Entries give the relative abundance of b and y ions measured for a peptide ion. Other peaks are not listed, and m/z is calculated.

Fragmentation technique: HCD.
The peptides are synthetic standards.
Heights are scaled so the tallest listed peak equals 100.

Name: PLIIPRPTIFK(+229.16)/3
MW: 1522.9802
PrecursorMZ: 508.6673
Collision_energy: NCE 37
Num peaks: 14
211.144 36 b2
324.228 8 b3
376.276 9 y1
417.768 3 y5(2+)
495.819 2 y6(2+)
523.344 9 y2
544.345 48 y7(2+)
600.887 41 y8(2+)
636.428 4 y3
657.429 100 y9(2+)
713.971 54 y10(2+)
737.476 2 y4
834.529 20 y5
1087.682 2 y7

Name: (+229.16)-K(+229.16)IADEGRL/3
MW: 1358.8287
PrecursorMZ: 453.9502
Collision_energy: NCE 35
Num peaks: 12
132.102 7 y1
294.218 17 b1(2+)
345.224 22 y3
350.760 10 b2(2+)
386.278 10 b3(2+)
443.792 100 b4(2+)
474.267 34 y4
508.313 38 b5(2+)
536.824 19 b6(2+)
589.294 5 y5
660.331 13 y6
773.415 7 y7

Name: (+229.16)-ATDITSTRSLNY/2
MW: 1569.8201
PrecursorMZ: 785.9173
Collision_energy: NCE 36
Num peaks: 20
182.081 3 y1
296.124 9 y2
301.207 26 b1
402.255 12 b2
517.282 100 b3
538.301 16 b8(2+)
581.817 7 b9(2+)
630.366 41 b4
638.359 7 b10(2+)
652.341 5 y5
695.380 24 b11(2+)
731.414 34 b5
753.389 7 y6
818.446 17 b6
840.421 10 y7
919.493 12 b7
941.469 24 y8
1054.553 86 y9
1169.580 17 y10
1270.627 36 y11

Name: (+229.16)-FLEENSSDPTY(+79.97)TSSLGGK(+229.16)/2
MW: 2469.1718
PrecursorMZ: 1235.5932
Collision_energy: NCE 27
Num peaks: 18
376.276 14 y1
377.239 9 b1
433.297 10 y2
490.319 39 y3
603.403 4 y4
619.365 19 b3
690.435 4 y5
748.408 13 b4
777.467 6 y6
862.451 11 b5
878.514 14 y7
949.483 6 b6
1036.515 5 b7
1121.544 5 y8
1151.542 100 b8
1319.645 84 y10
1434.672 5 y11
1521.703 4 y12

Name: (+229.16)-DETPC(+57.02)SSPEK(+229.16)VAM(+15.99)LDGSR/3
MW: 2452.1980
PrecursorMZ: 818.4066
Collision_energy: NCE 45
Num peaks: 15
175.119 37 y1
262.151 3 y2
319.172 100 y3
345.197 44 b1
434.199 5 y4
474.240 52 b2
547.283 30 y5
575.287 52 b3
795.398 6 b10(2+)
832.371 7 b5
844.932 2 b11(2+)
880.451 2 b12(2+)
919.403 7 b6
1006.435 7 b7
1232.530 5 b9

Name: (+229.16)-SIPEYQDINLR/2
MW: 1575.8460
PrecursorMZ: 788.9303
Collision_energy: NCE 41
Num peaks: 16
175.119 35 y1
288.203 10 y2
317.202 100 b1
402.246 5 y3
430.286 41 b2
515.330 56 y4
630.357 6 y5
656.382 30 b4
758.416 4 y6
819.445 8 b5
921.479 13 y7
947.504 2 b6
1050.521 4 y8
1062.531 14 b7
1147.574 29 y9
1260.658 2 y10

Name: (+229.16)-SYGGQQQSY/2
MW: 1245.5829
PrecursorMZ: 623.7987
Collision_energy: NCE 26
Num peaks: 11
182.081 23 y1
269.113 35 y2
317.202 4 b1
397.172 6 y3
480.266 12 b2
537.287 29 b3
594.308 37 b4
722.367 100 b5
850.426 86 b6
978.484 57 b7
1065.516 8 b8

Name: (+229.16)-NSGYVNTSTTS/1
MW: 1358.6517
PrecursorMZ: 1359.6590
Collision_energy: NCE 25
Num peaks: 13
344.213 23 b1
431.245 23 b2
488.267 16 b3
610.268 4 y6
651.330 58 b4
709.336 3 y7
750.398 100 b5
864.441 61 b6
965.489 69 b7
1016.453 5 y10
1052.521 45 b8
1153.569 42 b9
1254.616 65 b10

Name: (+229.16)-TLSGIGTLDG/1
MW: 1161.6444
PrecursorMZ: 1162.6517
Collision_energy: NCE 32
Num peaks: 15
304.150 2 y3
331.218 41 b1
444.302 50 b2
462.219 1 y5
531.334 56 b3
575.304 1 y6
588.355 100 b4
632.325 2 y7
701.440 80 b5
719.357 2 y8
758.461 46 b6
832.441 2 y9
859.509 55 b7
972.593 22 b8
1087.620 70 b9

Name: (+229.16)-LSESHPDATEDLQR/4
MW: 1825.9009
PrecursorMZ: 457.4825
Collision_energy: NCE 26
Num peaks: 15
175.119 34 y1
208.634 10 y3(2+)
266.148 9 y4(2+)
303.178 91 y2
392.214 13 b5(2+)
416.262 49 y3
498.253 58 b7(2+)
531.289 100 y4
533.772 74 b8(2+)
559.329 6 b3
584.296 53 b9(2+)
648.817 37 b10(2+)
660.331 26 y5
706.331 80 b11(2+)
783.420 30 b5

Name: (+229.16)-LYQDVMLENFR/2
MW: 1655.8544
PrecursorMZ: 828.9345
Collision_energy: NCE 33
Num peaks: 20
175.119 42 y1
322.187 12 y2
343.254 95 b1
436.230 45 y3
506.318 40 b2
565.273 10 y4
634.376 20 b3
678.357 10 y5
749.403 100 b4
809.397 19 y6
848.472 43 b5
908.466 85 y7
979.512 50 b6
1023.493 20 y8
1092.596 21 b7
1151.551 23 y9
1221.639 19 b8
1314.615 46 y10
1335.682 10 b9
1482.750 7 b10

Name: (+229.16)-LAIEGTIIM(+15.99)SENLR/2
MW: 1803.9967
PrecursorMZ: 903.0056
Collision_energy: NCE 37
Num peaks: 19
175.119 56 y1
288.203 7 y2
343.254 100 b1
402.246 29 y3
414.291 98 b2
527.375 51 b3
531.289 13 y4
618.321 16 y5
656.418 44 b4
713.440 18 b5
814.487 58 b6
878.440 4 y7
927.571 49 b7
1040.655 22 b8
1149.593 4 y10
1278.636 4 y11
1391.720 4 y12
1462.757 7 y13
1630.892 2 b13